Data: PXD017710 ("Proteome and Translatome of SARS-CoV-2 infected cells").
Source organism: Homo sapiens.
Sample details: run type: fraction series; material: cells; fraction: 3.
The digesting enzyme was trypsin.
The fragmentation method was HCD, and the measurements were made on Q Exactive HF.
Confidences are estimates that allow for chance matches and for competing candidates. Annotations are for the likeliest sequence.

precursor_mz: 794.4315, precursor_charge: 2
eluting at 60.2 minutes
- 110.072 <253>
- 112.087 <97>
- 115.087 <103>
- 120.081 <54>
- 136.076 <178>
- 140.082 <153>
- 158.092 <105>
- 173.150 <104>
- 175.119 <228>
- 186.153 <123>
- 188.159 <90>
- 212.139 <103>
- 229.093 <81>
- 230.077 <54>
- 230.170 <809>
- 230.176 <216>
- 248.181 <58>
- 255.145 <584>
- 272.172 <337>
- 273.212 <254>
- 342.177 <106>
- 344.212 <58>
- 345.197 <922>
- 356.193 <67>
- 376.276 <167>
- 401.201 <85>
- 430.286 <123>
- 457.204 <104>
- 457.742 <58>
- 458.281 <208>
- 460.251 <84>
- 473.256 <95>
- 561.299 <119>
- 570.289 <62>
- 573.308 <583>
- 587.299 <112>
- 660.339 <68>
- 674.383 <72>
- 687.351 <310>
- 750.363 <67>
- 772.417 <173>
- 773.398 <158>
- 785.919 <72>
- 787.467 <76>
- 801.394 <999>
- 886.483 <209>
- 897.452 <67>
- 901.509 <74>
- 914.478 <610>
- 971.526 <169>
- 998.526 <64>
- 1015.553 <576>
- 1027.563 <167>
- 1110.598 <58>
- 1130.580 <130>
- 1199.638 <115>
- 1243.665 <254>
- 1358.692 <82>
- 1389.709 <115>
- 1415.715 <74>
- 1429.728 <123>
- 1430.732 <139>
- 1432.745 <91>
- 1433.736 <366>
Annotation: 175.119 (y1+), 272.172 (y2+), 460.251 (y4+), 561.299 (y5+), 674.383 (y6+), 787.467 (y7+), 901.509 (y8+), 1015.553 (y9+), 1130.580 (y10+), 1243.665 (y11+), 345.197 (b1+), 458.281 (b2+), 573.308 (b3+), 687.351 (b4+), 801.394 (b5+), 914.478 (b6+), 1027.563 (b7+), 158.092 (y1-NH3+), 255.145 (y2-NH3+), 356.193 (y3-NH3+), 998.526 (y9-NH3+), 897.452 (b6-NH3+), 1110.598 (b8-H2O+), 430.286 (a2+), 773.398 (a5+), 886.483 (a6+), 785.919 (prec-NH3++), 229.093 (int(NN)), 230.077 (int(DN)), 342.177 (int(NNL)), 457.204 (int(IDNN)), 112.087 (R-NH3 immonium), 230.170 (tag ion)
Interpretation: [+229.1629]-DIDNNLITSTPR
P(correct): 0.99
Other candidates: none close
Modifications: a TMT 6/10/11-plex tag on the N-terminus | Chemical formula: C64[13C]4H115N18[15N]O24 | Calculated monoisotopic mass: 1586.8467 Da | Mass error: +1.1 ppm | Matched intensity: 69% | Bond coverage: 10 of 11 | From protein: CTD small phosphatase-like protein 2 (CTDSPL2, Q05D32) | Species: Homo sapiens